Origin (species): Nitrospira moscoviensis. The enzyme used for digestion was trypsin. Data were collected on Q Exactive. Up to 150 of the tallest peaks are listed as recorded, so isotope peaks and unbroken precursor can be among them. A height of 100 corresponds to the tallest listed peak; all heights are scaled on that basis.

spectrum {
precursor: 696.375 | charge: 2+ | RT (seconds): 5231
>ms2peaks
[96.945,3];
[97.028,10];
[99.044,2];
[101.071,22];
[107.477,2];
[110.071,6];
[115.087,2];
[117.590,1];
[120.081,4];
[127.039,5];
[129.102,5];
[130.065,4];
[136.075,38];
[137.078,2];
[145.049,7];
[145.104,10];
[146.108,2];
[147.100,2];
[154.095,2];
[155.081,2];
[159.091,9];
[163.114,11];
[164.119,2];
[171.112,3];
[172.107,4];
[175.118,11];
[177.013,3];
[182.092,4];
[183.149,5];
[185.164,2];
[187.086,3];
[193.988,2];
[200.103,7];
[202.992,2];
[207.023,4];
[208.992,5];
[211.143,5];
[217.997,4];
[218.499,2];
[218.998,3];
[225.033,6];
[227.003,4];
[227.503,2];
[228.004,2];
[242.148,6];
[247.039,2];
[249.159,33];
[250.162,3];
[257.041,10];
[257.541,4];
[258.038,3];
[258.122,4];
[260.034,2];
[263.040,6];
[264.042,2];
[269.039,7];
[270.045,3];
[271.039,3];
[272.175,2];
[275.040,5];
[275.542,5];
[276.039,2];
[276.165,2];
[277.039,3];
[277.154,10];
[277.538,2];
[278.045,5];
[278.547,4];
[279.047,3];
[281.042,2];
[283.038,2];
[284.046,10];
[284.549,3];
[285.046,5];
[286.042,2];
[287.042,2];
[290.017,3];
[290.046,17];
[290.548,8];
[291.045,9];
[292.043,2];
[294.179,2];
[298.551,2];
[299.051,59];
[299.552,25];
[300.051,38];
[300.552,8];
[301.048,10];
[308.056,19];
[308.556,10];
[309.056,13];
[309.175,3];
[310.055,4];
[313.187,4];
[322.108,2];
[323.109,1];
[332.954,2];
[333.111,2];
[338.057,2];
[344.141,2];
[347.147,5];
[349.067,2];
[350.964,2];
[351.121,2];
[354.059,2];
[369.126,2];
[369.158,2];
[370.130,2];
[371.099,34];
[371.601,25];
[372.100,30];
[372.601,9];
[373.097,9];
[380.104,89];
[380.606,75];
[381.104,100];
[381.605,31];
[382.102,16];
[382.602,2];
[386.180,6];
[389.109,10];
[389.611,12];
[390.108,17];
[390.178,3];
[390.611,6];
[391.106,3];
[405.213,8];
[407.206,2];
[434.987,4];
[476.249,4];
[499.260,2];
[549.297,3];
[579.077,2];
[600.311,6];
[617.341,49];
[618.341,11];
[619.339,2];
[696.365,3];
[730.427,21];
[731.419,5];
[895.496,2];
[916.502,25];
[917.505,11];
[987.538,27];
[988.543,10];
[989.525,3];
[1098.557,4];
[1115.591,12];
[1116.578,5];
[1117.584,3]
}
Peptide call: YLQAWLPIMTR (prob. 99%)
Calculated monoisotopic mass: 1390.7431 Da
Matched intensity: 25%
Cleavages seen: 8 of 10
Source protein: Three-Cys-motif partner protein TcmP (NITMOv2_3048, A0A0K2GFT0)
Protein's organism: Nitrospira moscoviensis
What each peak is:
101.071 → imm Q
136.075 → imm Y
137.078 → imm Y isotope
159.091 → imm W
175.118 → y1
249.159 → a2
250.162 → a2 isotope
276.165 → y2
277.154 → b2
309.175 → y5^2+
313.187 → internal LQA
386.180 → internal QAW
390.178 → y3-17
405.213 → b3
407.206 → y3
476.249 → b4
549.297 → y9-18^2+
600.311 → y5-17
617.341 → y5
618.341 → y5 isotope
619.339 → y5 2nd isotope
730.427 → y6
916.502 → y7
917.505 → y7 isotope
987.538 → y8
988.543 → y8 isotope
1115.591 → y9
1116.578 → b9
1117.584 → b9 isotope